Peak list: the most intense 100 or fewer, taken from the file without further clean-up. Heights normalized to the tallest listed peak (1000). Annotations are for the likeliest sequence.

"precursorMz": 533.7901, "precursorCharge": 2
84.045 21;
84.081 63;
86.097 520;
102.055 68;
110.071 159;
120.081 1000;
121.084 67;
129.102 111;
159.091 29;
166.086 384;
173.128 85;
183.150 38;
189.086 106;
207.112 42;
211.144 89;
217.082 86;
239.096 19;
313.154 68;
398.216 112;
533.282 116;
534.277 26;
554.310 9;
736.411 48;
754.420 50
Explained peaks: 166.086 y1+, 313.154 y2+, 398.216 b3+, 554.310 b5+, 754.420 b7+, 736.411 b7-H2O+, 86.097 immonium L/I, 110.071 immonium H, 120.081 immonium F, 121.084 immonium F iso1
Peptide call: LFHVGLSFF
Confidence: good, 90%
Molecular formula: C55H75N11O11; Calculated monoisotopic mass: 1065.5648 Da; Precursor mass error: +0.8 ppm; Taxon: Pseudomonas putida; Measured neutral mass: 1065.566 Da; Order taken from the database: L1-H3, V4-G5, L6-S7

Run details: Derived from Pseudomonas putida KT2440. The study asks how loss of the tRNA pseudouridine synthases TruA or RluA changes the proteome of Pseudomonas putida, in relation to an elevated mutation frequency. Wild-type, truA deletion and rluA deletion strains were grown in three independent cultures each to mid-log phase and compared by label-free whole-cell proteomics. Cells grown in M9 glucose + casamino acids to mid-log (OD580 ~1.0); whole-cell proteome trypsin digested; label-free LC-MS/MS on Agilent 1200 nanoLC with LTQ Orbitrap XL; MaxQuant/Perseus quantification. Recorded for this sample: strain: PaW85 (KT2440 isogenic); material: whole cells; genotype: rluA deletion; medium: M9 glucose + casamino acids; time: mid-log phase. Protein digestion was performed with trypsin. The data come from LTQ Orbitrap XL.